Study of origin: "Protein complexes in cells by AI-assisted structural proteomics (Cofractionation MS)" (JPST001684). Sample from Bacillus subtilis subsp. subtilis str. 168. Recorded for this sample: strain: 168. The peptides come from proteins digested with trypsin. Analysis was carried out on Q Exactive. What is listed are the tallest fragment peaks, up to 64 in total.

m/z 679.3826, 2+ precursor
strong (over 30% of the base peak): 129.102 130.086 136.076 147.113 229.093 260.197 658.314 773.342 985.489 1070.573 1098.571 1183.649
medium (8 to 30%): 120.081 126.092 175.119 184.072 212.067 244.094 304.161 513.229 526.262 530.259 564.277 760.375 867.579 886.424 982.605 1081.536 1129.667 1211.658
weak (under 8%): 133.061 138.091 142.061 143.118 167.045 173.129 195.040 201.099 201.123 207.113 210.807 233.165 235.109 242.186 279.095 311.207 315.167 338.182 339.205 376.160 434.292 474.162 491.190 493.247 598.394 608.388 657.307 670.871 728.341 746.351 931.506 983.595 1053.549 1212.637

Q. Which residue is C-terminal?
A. Lysine (K).

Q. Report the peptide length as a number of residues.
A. Peptide length = 12 residues.

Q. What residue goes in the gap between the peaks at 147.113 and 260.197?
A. gap=113.084; residue=leucine or isoleucine (L/I); residue mass=113.084

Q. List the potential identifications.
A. NNFDLRPAGIIK [99%]

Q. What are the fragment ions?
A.
F immonium: 120.08
y1-H2O: 129.10
y1-NH3: 130.09
y1: 147.11
a2: 201.10
b2-NH3: 212.07
b2: 229.09
y2-H2O: 242.19
y2: 260.20
internal PAGI: 339.21
b3: 376.16
y8++: 434.29
b4-NH3: 474.16
b4: 491.19
b9++: 493.25
y6: 598.39
parent-NH3++: 670.87
b6: 760.38
y8: 867.58
y9: 982.61
b9: 985.49
a10: 1070.57
b10-NH3: 1081.54
b10: 1098.57
y10: 1129.67
b11: 1211.66

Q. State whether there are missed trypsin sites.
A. No missed cleavages.

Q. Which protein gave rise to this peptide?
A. S-adenosylmethionine synthase (metK, P54419), residues 346 to 357.

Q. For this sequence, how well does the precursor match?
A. With a calculated m/z of 679.3830, the error comes to -0.5 ppm.